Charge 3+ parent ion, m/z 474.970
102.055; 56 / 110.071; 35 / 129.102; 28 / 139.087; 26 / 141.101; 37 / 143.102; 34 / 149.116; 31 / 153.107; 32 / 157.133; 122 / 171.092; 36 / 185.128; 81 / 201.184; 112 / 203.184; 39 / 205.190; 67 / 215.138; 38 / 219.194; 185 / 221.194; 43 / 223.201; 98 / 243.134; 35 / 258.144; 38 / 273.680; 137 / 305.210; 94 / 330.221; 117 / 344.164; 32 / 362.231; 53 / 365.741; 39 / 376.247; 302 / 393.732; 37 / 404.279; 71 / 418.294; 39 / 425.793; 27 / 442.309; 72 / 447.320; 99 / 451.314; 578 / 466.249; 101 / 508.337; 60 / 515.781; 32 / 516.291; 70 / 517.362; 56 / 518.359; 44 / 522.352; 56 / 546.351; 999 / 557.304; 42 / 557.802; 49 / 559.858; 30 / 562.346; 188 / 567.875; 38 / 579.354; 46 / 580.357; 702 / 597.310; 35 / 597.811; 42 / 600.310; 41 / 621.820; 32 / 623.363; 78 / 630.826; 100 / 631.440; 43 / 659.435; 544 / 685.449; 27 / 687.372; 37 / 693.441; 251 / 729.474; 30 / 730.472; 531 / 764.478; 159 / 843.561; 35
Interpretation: (itraq8)-AVALAIEK(itraq8)
How sure: highly likely, 90%
Modified residues: an iTRAQ 8-plex tag on the N-terminus and an iTRAQ 8-plex tag on K8
Elemental formula: C51[13C]14H115N15[15N]2O17
Calculated monoisotopic mass: 1421.9067 Da
Share of listed intensity explained: 67%
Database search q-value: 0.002
Observed mass: 1421.888 Da
Order not fixed by the main ion series: V2-A3
Peak identities:
- y1, 451.314
- y2, 580.357
- y3, 693.441
- y4, 764.478
- b1, 376.247
- b3, 546.351
- b4, 659.435
- b5, 730.472
- b6, 843.561
- y2-H2O, 562.346
- a2, 447.320
- a3, 518.359
- a4, 631.440
- int AL-CO, 157.133
- int AL, 185.128
- int IE-CO, 215.138
- int IE, 243.134
- immonium E, 102.055
- intact tag, 305.210

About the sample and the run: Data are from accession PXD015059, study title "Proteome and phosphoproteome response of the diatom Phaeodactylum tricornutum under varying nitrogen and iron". This sample is of Phaeodactylum tricornutum origin. Sample details: material: cells. Cleaved with trypsin. Analysis was carried out on LTQ Orbitrap Velos.